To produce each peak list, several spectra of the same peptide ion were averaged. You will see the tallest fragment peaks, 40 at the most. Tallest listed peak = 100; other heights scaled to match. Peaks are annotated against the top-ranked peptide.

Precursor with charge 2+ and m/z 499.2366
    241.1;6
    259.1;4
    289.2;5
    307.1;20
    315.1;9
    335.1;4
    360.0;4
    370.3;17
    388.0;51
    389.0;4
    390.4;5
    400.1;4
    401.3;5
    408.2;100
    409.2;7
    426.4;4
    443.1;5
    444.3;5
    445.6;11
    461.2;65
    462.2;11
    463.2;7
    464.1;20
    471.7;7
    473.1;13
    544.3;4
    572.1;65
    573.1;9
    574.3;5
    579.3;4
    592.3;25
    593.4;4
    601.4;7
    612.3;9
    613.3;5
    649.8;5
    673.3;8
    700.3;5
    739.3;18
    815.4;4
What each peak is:
* 241.1 = b2-H2O+
* 259.1 = b2+
* 289.2 = y2-H2O+
* 307.1 = y2+
* 370.3 = y6++
* 388.0 = b3-H2O+
* 389.0 = b3-H2O+ 13C
* 408.2 = y3+
* 409.2 = y3+ 13C
* 572.1 = b5-H2O+
* 573.1 = b5-H2O+ 13C
* 592.3 = y5+
* 593.4 = y5+ 13C
* 673.3 = b6-H2O+
* 739.3 = y6+
Peptide call: EEFLATC[+57.0215]K - almost certain
PTMs: carbamidomethylation on C7
Formula: C43H68N10O15S
Theoretical neutral mass: 996.4586 Da
Backbone bonds with an ion: 4 of 7
Organism: Schizosaccharomyces pombe

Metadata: The specimen is from Schizosaccharomyces pombe. The spectra were recorded with CID fragmentation. Fragment tolerance: 0.5 m/z.